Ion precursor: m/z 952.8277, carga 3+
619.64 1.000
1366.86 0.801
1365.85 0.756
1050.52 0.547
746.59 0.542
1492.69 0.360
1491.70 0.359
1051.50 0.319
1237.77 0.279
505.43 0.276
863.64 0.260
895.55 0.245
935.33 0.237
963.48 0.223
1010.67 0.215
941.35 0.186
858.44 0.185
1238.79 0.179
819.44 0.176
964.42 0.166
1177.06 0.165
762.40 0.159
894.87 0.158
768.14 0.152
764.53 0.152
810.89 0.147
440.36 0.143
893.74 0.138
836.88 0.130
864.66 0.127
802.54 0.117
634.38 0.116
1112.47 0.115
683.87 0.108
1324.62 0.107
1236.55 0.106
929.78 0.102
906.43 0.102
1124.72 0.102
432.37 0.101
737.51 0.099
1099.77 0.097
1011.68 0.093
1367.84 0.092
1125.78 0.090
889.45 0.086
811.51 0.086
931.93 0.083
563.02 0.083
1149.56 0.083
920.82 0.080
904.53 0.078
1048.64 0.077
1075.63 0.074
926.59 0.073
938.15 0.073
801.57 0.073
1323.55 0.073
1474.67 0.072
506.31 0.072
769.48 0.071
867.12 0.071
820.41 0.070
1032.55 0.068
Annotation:
440.36 → b2
505.43 → y4
506.31 → y4+i
563.02 → b8²⁺
619.64 → b9²⁺
634.38 → y5
737.51 → y16-H2O²⁺
746.59 → y16²⁺
762.40 → y7
764.53 → b5
819.44 → y8
820.41 → y8+i
863.64 → b6
864.66 → b6+i
867.12 → y18²⁺
889.45 → y9-NH3
906.43 → y9
963.48 → y10
964.42 → y10+i
1010.67 → b7
1011.68 → b7+i
1032.55 → y11-H2O
1050.52 → y11
1051.50 → y11+i
1112.47 → b21²⁺
1124.72 → b8
1125.78 → b8+i
1149.56 → y12
1236.55 → y13
1237.77 → b9
1238.79 → b9+i
1323.55 → y14
1365.85 → b10
1366.86 → b10+i
1474.67 → y16-NH3
1491.70 → y16
1492.69 → y16+i
Peptide call: (tmt)-PLPVQVFNLQPASSVSGSGGAESQDR 0.99
Modified residues: a TMT 6/10/11-plex tag on the N-terminus
Calculated mass: 2855.4616 Da
Mass error: -0.1 ppm
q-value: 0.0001
Protein match: Isoform 3 of COP9 signalosome complex subunit 1 (GPS1, Q13098-6)
Protein positions: 2-27
Residues the ladder does not order: P1-L2, P3-Q5, P11-A12, G20-A21, S23-R26

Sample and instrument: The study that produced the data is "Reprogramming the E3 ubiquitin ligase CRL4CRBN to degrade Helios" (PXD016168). This sample is of Homo sapiens origin. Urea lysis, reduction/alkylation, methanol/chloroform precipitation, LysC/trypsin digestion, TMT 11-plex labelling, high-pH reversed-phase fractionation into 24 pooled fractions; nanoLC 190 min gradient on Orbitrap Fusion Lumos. Experimental condition: run type: fraction series; strain: Jurkat; material: cells; health: T-cell acute lymphoblastic leukemia cell line; time: 4 hours; tmt channels: vehicle (DMSO) x3, ALV1 1 µM, ALV2 1 µM; fraction: 10. Peptides were generated by digestion with trypsin. Tandem mass spectra were obtained on Orbitrap Fusion Lumos by means of CID fragmentation. Expect fragment mass errors of up to 0.5 m/z.